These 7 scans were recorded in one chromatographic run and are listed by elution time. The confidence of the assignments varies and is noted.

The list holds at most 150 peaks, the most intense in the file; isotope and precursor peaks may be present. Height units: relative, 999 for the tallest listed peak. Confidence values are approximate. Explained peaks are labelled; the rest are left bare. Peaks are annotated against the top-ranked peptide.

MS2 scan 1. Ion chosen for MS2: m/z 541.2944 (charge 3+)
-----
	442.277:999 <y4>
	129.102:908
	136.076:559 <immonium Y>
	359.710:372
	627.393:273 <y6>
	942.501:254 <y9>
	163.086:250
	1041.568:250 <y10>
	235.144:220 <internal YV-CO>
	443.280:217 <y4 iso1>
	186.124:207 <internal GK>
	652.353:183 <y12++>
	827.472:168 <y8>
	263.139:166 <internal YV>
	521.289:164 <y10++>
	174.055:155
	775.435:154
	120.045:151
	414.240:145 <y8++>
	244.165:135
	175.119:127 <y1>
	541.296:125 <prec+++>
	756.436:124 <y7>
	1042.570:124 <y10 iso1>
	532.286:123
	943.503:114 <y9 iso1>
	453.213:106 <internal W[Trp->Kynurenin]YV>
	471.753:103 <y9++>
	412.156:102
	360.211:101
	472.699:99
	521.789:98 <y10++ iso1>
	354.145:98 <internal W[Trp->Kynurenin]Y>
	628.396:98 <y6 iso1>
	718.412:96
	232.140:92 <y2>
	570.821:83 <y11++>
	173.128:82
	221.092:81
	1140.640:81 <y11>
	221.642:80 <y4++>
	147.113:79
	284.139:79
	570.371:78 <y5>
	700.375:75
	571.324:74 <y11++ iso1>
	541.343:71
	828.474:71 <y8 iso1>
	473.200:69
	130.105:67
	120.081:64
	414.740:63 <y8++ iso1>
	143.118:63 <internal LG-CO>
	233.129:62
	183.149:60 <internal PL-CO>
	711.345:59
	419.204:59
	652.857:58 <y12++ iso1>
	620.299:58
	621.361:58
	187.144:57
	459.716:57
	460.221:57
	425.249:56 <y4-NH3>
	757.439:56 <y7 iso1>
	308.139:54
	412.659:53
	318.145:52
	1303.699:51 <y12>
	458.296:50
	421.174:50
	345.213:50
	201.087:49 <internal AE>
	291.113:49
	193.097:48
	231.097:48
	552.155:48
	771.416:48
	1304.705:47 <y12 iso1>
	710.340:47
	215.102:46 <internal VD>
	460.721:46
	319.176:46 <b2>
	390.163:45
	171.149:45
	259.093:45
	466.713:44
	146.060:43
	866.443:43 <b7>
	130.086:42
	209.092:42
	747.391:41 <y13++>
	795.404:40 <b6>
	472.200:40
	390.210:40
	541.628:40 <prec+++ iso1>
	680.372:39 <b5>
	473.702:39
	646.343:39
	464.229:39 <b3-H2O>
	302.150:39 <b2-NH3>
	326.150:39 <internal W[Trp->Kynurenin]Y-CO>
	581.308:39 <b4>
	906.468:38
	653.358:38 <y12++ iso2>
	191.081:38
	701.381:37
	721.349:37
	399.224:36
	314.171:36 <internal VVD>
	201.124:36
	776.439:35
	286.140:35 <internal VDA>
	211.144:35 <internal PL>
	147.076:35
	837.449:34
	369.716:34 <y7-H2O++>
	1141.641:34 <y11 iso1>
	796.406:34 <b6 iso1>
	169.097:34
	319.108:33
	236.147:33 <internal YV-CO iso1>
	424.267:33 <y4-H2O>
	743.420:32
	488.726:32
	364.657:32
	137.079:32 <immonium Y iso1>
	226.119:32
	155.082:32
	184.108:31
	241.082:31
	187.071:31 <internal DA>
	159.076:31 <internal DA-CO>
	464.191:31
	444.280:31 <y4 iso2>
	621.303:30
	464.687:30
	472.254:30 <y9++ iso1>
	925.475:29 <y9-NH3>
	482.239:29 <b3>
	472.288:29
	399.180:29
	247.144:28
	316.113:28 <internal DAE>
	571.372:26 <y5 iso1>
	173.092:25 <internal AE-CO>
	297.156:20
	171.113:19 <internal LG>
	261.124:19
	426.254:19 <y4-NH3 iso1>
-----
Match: KW[Trp->Kynurenin]YVVDAEGKPLGR
How sure: strong, 90%
Explained intensity: 55%; Taxon: Acetivibrio thermocellus

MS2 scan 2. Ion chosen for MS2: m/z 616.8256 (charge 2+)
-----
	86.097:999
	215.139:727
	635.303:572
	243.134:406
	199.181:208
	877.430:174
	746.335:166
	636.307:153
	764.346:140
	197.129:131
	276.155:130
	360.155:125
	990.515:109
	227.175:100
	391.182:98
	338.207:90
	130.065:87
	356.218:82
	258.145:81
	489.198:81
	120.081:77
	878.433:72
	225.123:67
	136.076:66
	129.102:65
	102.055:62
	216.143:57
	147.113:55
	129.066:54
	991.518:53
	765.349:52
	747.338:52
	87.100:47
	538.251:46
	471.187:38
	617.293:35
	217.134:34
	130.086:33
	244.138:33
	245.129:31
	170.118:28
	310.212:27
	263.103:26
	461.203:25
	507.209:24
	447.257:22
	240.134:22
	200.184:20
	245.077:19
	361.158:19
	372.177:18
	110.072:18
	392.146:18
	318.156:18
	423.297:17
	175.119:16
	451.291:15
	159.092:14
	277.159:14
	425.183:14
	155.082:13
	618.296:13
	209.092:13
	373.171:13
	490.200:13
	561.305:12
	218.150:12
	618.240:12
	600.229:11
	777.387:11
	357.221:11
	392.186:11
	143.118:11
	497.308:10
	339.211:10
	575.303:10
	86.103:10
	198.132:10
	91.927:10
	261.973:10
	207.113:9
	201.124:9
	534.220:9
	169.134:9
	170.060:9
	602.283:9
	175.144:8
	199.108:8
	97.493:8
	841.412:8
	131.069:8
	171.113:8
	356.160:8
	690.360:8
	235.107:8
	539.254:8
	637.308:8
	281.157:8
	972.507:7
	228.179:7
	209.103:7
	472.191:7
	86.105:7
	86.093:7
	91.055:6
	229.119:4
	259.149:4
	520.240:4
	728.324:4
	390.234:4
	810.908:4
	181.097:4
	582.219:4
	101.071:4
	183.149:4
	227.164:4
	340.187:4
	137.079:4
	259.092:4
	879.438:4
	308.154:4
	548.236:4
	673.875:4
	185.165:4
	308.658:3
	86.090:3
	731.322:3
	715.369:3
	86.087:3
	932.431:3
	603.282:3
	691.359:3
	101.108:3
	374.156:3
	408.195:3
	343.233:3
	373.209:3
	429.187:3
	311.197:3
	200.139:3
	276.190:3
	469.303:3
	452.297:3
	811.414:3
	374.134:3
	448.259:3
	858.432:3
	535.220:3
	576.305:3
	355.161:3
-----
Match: unknown

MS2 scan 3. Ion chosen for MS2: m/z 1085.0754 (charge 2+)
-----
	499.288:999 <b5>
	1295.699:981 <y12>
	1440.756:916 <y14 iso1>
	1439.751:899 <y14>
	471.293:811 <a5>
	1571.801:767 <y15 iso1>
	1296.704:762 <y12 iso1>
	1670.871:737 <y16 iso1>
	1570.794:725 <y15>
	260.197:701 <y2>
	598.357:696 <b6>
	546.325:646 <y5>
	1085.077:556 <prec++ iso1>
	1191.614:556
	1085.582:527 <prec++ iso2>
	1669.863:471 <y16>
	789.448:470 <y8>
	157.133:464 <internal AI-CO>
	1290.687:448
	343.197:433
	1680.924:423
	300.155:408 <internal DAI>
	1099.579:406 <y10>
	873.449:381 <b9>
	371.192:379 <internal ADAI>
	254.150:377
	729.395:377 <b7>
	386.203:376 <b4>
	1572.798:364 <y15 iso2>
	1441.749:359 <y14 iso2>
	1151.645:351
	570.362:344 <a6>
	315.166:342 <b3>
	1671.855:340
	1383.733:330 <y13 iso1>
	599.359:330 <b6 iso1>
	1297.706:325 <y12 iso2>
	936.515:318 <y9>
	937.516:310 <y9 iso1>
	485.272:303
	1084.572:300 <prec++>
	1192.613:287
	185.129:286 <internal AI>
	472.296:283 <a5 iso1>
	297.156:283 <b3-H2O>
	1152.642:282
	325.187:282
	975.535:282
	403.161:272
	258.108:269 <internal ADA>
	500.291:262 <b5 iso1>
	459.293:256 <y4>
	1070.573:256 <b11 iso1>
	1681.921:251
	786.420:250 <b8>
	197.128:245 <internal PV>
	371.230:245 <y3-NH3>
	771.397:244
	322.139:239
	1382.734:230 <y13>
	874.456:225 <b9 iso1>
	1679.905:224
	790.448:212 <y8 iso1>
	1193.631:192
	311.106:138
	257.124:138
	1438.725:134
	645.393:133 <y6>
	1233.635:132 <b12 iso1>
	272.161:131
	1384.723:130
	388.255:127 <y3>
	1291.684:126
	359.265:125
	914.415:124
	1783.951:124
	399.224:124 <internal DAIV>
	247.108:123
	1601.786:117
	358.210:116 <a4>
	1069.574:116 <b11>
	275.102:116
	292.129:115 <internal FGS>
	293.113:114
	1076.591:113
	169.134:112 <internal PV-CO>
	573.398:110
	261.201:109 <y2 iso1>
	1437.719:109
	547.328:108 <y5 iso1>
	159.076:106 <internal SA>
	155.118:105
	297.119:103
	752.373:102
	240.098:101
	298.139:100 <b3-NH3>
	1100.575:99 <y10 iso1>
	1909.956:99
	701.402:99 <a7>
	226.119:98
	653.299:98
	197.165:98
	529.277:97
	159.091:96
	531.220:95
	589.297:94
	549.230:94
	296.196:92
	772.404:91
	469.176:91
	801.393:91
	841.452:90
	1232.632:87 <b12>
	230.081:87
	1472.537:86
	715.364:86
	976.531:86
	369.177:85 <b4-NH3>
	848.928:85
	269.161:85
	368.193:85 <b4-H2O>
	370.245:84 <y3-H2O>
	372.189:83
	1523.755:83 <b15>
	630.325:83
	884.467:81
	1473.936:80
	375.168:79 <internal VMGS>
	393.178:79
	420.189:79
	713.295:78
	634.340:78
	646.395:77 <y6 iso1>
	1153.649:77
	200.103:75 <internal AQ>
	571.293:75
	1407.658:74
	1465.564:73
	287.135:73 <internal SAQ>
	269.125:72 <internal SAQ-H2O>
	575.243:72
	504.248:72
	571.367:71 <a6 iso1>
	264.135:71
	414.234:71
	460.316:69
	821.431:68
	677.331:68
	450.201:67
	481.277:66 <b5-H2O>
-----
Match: KADAIVMGSPVYFGSVSAQLK selected as M+1
How sure: very strong, 99%
Explained intensity: 67%; Taxon: Acetivibrio thermocellus

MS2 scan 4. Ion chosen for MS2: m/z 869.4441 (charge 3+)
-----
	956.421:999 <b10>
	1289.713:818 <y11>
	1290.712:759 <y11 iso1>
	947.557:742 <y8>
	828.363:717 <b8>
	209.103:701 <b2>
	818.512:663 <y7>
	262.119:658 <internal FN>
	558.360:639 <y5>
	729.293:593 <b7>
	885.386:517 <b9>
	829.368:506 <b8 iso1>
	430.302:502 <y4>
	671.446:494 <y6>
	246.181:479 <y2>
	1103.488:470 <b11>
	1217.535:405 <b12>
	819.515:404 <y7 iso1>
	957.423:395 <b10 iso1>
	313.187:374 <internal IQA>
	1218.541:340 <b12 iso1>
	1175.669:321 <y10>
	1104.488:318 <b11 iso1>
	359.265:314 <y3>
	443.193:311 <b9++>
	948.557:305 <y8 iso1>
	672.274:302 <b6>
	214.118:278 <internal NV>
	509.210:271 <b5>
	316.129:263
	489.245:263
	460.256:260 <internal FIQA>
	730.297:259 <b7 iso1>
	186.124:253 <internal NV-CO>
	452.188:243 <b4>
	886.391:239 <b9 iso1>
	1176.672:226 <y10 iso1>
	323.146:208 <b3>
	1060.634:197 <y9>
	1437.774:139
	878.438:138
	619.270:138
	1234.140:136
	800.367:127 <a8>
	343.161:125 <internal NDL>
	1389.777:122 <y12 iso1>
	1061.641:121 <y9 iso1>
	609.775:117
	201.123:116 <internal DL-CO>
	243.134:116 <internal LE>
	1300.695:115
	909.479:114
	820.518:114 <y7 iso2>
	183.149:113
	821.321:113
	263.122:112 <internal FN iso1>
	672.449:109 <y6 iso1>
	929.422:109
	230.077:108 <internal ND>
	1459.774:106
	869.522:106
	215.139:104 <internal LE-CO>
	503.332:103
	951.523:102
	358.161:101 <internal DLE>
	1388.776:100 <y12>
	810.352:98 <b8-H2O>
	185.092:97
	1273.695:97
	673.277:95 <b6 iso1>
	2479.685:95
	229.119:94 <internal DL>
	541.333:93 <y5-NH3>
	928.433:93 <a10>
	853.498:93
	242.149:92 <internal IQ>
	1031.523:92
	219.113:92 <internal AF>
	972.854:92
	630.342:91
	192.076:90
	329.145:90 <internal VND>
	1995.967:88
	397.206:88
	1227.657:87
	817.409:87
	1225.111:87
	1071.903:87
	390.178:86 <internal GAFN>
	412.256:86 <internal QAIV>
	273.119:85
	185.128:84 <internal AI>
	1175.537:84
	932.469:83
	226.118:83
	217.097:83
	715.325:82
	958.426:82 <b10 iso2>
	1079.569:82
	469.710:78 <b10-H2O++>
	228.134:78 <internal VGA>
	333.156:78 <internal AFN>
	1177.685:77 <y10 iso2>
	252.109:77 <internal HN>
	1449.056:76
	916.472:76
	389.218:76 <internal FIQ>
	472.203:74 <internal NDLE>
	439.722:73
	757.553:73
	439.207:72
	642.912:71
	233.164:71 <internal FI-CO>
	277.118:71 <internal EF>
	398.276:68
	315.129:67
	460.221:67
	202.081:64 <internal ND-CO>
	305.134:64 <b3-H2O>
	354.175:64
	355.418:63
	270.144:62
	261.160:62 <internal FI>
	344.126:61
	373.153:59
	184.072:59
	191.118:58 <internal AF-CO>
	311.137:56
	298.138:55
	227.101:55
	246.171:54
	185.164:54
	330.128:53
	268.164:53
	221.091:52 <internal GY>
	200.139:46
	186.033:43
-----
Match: AHNEGYGVGAFNVNDLEFIQAIVK selected as M+1
How sure: very strong, 99%
Explained intensity: 78%; Taxon: Coprothermobacter proteolyticus

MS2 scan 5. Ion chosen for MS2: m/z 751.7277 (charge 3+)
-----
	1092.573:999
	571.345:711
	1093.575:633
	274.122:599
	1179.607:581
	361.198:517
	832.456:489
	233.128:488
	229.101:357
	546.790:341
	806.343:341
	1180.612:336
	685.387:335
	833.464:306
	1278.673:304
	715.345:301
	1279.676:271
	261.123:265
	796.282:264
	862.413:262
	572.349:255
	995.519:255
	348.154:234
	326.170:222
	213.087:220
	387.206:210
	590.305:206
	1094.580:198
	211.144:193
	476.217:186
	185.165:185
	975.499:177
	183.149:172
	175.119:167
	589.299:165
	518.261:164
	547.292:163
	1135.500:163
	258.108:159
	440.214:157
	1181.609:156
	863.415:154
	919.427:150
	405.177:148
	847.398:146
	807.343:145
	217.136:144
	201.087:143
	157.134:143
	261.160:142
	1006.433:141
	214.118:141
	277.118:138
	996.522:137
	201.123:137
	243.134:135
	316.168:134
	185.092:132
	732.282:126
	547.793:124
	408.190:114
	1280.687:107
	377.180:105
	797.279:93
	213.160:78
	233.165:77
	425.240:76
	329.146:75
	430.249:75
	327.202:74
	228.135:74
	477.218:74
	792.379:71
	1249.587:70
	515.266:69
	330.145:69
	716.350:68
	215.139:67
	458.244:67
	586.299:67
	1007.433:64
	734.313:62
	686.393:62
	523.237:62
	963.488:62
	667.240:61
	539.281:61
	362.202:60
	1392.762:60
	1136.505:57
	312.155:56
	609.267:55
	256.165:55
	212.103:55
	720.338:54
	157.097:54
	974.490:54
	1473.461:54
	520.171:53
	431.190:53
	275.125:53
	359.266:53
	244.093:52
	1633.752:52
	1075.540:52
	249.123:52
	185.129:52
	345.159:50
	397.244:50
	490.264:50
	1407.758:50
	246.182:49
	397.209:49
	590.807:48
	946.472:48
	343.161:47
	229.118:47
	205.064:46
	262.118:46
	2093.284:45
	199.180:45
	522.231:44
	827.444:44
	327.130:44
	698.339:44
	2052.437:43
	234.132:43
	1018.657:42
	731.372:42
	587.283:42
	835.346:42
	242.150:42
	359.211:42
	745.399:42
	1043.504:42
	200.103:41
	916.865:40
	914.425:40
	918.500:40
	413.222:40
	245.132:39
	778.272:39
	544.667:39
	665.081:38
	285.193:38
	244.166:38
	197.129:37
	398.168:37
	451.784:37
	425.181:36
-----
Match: unassigned

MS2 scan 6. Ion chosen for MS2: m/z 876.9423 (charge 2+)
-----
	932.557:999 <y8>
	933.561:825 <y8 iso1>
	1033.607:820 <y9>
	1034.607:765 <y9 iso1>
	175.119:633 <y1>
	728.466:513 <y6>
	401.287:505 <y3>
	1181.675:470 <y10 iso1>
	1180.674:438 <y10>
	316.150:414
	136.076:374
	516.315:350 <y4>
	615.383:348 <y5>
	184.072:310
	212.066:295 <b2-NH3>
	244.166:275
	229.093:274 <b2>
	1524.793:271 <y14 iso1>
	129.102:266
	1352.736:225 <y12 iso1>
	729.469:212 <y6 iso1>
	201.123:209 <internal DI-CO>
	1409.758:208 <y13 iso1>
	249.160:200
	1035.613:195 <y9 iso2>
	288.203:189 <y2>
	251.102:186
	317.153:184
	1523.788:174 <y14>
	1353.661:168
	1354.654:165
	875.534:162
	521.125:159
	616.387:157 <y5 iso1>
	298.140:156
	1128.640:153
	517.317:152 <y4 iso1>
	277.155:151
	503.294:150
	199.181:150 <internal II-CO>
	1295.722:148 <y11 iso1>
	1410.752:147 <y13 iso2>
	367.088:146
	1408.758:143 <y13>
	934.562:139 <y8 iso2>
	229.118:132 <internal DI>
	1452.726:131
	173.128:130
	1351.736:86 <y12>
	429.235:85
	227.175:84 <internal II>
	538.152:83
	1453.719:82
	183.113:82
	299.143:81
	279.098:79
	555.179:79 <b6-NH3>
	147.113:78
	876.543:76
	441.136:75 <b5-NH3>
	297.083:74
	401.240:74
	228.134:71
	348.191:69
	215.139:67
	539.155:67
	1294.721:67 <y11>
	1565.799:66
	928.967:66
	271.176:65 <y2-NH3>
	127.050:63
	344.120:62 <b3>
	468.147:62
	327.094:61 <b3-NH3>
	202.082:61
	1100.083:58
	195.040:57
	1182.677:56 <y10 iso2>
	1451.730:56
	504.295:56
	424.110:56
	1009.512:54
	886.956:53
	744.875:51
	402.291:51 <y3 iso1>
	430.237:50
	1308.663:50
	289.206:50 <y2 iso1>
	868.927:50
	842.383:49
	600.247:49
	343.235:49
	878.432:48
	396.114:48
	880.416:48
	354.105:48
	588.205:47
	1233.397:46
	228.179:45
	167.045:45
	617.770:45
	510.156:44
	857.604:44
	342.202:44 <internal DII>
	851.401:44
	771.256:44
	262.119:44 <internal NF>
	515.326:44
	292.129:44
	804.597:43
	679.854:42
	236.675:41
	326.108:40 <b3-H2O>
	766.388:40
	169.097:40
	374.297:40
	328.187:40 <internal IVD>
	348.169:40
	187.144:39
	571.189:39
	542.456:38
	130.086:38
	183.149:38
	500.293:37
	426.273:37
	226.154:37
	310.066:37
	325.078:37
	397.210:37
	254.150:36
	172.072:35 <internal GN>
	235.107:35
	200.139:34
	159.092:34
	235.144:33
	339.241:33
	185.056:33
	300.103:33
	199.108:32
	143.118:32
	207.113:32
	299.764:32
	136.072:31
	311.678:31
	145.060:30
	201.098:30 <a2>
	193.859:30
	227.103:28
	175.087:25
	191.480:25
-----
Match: NNN[Deamidated]GGNFTGFIVDIIR selected as M+1
How sure: strong, 90%
Explained intensity: 58%; Taxon: Acetivibrio thermocellus

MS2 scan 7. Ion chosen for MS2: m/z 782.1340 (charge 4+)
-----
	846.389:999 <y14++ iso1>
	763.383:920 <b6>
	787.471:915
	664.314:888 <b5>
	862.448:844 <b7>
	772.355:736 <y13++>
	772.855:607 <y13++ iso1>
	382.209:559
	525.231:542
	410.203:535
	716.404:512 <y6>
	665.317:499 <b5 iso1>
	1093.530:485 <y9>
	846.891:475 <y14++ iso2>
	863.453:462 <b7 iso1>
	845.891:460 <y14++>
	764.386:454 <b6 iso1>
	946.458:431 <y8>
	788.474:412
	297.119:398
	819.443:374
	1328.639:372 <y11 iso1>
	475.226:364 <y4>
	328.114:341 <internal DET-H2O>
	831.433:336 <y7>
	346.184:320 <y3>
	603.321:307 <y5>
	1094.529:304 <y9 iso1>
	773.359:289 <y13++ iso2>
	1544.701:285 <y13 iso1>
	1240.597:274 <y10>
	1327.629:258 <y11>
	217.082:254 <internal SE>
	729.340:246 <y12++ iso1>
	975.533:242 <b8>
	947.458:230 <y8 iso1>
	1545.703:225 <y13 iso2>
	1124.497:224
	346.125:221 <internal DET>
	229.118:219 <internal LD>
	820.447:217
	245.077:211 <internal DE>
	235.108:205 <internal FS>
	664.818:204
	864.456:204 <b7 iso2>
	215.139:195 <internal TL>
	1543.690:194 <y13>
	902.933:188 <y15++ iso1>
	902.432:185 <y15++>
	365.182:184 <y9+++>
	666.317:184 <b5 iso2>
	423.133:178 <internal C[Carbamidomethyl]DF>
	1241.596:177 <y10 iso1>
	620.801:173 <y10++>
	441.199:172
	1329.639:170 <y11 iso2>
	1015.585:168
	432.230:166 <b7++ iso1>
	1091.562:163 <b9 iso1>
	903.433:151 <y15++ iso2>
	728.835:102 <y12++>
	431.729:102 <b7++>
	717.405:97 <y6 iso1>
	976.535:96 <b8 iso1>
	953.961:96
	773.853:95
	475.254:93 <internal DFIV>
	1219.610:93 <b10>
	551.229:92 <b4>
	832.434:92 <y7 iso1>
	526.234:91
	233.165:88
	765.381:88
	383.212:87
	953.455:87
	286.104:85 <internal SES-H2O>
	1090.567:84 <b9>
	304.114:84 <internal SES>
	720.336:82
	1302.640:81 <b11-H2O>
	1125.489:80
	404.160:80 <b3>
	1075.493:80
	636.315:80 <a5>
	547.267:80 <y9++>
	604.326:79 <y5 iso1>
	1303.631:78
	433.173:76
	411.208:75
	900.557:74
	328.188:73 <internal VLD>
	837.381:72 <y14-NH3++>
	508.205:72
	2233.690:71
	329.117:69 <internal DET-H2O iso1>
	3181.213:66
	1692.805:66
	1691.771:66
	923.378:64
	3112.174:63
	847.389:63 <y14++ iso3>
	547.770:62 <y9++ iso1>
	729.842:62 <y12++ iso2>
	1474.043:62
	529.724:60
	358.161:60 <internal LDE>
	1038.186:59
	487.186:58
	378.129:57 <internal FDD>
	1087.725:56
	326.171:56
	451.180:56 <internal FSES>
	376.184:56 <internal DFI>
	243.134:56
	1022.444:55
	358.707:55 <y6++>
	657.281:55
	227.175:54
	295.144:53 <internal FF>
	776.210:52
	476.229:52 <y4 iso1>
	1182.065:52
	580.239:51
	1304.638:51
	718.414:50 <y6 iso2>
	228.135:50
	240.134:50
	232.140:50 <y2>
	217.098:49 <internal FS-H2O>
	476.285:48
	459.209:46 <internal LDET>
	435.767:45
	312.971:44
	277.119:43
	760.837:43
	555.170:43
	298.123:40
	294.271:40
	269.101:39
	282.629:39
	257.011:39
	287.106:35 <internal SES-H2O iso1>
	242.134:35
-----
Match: KC[Carbamidomethyl]DFIVVLDETLFSESFFDDLKENGR selected as M+2
How sure: very strong, 99%
Explained intensity: 71%; Taxon: Acetivibrio thermocellus

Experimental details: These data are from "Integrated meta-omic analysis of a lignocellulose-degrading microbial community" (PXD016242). The sample: organism: SEM1b microbial consortium (Ruminiclostridium thermocellum, Coprothermobacter proteolyticus, Methanothermobacter thermautotrophicus and others); material: cells from culture; medium: spruce cellulose medium; time: 13 h. The digesting enzyme was trypsin. Recorded with HCD fragmentation (instrument: Q Exactive).